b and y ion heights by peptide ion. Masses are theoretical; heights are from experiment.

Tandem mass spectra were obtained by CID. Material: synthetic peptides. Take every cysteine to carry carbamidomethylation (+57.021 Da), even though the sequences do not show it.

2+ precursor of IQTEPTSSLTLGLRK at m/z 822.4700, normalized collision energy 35
```text
242.150  40 (b2)
303.214  20 (y2)
343.198  50 (b3)
416.298  10 (y3)
444.287  10 (y8²⁺)
472.240  60 (b4)
473.319  100 (y4)
538.327  10 (y10²⁺)
569.293  20 (b5)
586.404  240 (y5)
651.375  50 (y12²⁺)
670.341  10 (b6)
687.451  100 (y6)
701.899  370 (y13²⁺)
749.417  40 (b14²⁺)
757.373  120 (b7)
765.928  100 (y14²⁺)
800.535  100 (y7)
887.567  60 (y8)
957.489  30 (b9)
974.599  60 (y9)
1058.536  20 (b10)
1075.647  40 (y10)
1171.620  20 (b11)
1172.700  1000 (y11)
1301.742  110 (y12)
1341.726  10 (b13)
1402.790  300 (y13)
1497.827  10 (b14)
```

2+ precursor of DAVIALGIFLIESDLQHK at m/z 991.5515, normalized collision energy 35
```text
284.172  27 (y2)
286.140  27 (b3)
399.224  107 (b4)
412.230  93 (y3)
470.261  307 (b5)
525.314  227 (y4)
541.796  67 (y9²⁺)
583.345  147 (b6)
615.330  80 (y10²⁺)
640.366  507 (b7)
671.872  80 (y11²⁺)
700.383  93 (y12²⁺)
727.373  507 (y6)
753.451  267 (b8)
756.925  133 (y13²⁺)
792.443  307 (y14²⁺)
848.985  133 (y15²⁺)
856.416  933 (y7)
898.519  133 (y16²⁺)
900.519  520 (b9)
918.499  133 (b17²⁺)
934.038  53 (y17²⁺)
969.500  907 (y8)
1013.603  387 (b10)
1082.584  440 (y9)
1126.687  213 (b11)
1229.652  1000 (y10)
1255.730  187 (b12)
1342.737  373 (y11)
1399.758  867 (y12)
1457.789  80 (b14)
1512.842  320 (y13)
1570.873  53 (b15)
1583.879  160 (y14)
1696.963  40 (y15)
1698.931  40 (b16)
1835.990  80 (b17)
```

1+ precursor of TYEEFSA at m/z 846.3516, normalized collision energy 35
```text
265.118  40 (b2)
324.155  20 (y3)
394.161  110 (b3)
453.198  80 (y4)
523.203  410 (b4)
582.241  130 (y5)
670.272  1000 (b5)
757.304  720 (b6)
```

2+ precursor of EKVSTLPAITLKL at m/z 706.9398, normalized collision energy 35
```text
258.145  80 (b2)
260.197  110 (y2)
357.213  290 (b3)
373.281  50 (y3)
444.245  50 (b4)
470.279  20 (b9²⁺)
474.329  260 (y4)
545.293  50 (b5)
577.345  30 (b11²⁺)
578.371  20 (y11²⁺)
587.413  60 (y5)
641.392  310 (b12²⁺)
642.419  160 (y12²⁺)
658.450  260 (y6)
755.503  1000 (y7)
826.467  30 (b8)
868.587  250 (y8)
939.551  200 (b9)
969.634  200 (y9)
1040.599  90 (b10)
1056.666  770 (y10)
1153.683  270 (b11)
1155.735  580 (y11)
```

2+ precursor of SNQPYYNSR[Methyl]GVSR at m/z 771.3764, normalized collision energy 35
```text
262.151  40 (y2)
330.141  60 (b3)
338.198  10 (y6²⁺)
361.219  50 (y3)
395.220  20 (y7²⁺)
418.241  320 (y4)
427.194  130 (b4)
476.752  60 (y8²⁺)
558.283  30 (y9²⁺)
562.760  30 (b9²⁺)
588.358  20 (y5)
590.257  50 (b5)
606.810  510 (y10²⁺)
640.805  200 (b11²⁺)
670.839  100 (y11²⁺)
675.390  90 (y6)
684.321  50 (b12²⁺)
753.320  1000 (b6)
789.433  20 (y7)
867.363  30 (b7)
952.496  70 (y8)
954.395  30 (b8)
1124.512  100 (b9)
1181.533  220 (b10)
1212.612  70 (y10)
1280.602  50 (b11)
1340.671  20 (y11)
1367.634  160 (b12)
```

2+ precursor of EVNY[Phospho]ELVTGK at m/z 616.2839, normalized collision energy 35
```text
204.134  120 (y2)
229.118  20 (b2)
305.182  1000 (y3)
343.161  20 (b3)
404.250  390 (y4)
502.228  950 (y8²⁺)
517.334  230 (y5)
551.763  40 (y9²⁺)
586.191  30 (b4)
646.377  250 (y6)
715.233  20 (b5)
828.318  50 (b6)
889.407  170 (y7)
927.386  100 (b7)
1003.450  250 (y8)
1028.434  50 (b8)
1085.455  10 (b9)
```

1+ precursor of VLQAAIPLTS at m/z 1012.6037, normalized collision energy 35
```text
341.218  30 (b3)
412.255  10 (b4)
417.234  70 (y4)
483.293  150 (b5)
530.318  40 (y5)
596.377  1000 (b6)
601.356  20 (y6)
672.393  10 (y7)
693.429  40 (b7)
800.451  20 (y8)
806.513  130 (b8)
907.561  690 (b9)
913.535  10 (y9)
```

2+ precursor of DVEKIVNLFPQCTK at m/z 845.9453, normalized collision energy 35
```text
344.145  40 (b3)
408.191  70 (y3)
472.240  50 (b4)
536.250  20 (y4)
585.324  230 (b5)
633.302  1000 (y5)
674.376  160 (y11²⁺)
684.393  190 (b6)
738.898  100 (y12²⁺)
780.371  630 (y6)
788.432  110 (y13²⁺)
798.436  60 (b7)
893.455  180 (y7)
911.520  180 (b8)
1007.498  460 (y8)
1058.588  350 (b9)
1106.566  580 (y9)
1219.650  260 (y10)
1283.699  20 (b11)
1347.745  30 (y11)
1443.730  20 (b12)
1544.778  20 (b13)
```